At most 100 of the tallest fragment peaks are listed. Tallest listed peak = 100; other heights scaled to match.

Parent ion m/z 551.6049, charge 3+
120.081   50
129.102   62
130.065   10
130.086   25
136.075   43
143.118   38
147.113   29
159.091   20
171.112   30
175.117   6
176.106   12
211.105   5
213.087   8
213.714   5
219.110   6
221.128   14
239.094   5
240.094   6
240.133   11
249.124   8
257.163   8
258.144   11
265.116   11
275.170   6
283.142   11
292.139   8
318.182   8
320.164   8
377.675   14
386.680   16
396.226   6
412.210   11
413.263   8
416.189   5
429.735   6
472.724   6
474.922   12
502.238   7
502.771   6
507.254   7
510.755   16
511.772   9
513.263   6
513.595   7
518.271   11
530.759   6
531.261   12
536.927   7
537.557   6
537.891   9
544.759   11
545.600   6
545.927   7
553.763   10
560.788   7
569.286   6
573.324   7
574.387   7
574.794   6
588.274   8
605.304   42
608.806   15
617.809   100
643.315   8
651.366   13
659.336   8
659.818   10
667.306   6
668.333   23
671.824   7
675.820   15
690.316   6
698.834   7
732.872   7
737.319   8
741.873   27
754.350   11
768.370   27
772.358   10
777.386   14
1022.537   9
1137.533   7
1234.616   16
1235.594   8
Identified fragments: {"129.102": "y(1)-H2O+", "130.086": "y(1)-NH3+", "136.075": "immonium Y", "147.113": "y(1)+", "159.091": "immonium W", "257.163": "y(2)-H2O+", "258.144": "y(2)-NH3+", "275.170": "y(2)+", "377.675": "b(6)-H2O++", "386.680": "b(6)++", "413.263": "int QRK", "474.922": "y(11)+++", "513.263": "y(12)+++", "513.595": "y(12)+++ isotope", "518.271": "y(4)+", "545.600": "precursor-H2O+++", "545.927": "precursor-NH3+++", "560.788": "y(9)-H2O++", "588.274": "y(5)-NH3+", "605.304": "y(5)+", "643.315": "b(5)+", "754.350": "b(6)-H2O+", "768.370": "y(6)+", "772.358": "b(6)+"}
Ranked matches:
* DDQRKELYSGWQK (99%)
Formula: C72H109N21O24; Precursor error: -1.5 ppm; Bonds covered: 9 of 12; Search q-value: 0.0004; Source protein: Glycerol kinase (glpK, A0ABM5LU50); Residues: 475-487; Protein's organism: Bacillus atrophaeus; Order not fixed by the main ion series: Q3-K5, G10-W11
Probable second peptide in the scan: VAFTPDEEIGRGPHK [z=3] - b(2)+ 171.112, b(3)+ 318.182, y(6)+ 651.366, y(9)+ 1022.537, y(11)+ 1234.616

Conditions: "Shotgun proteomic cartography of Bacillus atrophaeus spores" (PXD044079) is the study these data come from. The sample was sourced from Bacillus atrophaeus ATCC 9372. Sample details: strain: ATCC 9372; material: spores; extract: SDS-PAGE single band, trypsin digest. Protein digestion was performed with trypsin. Instrument of acquisition: Q Exactive HF.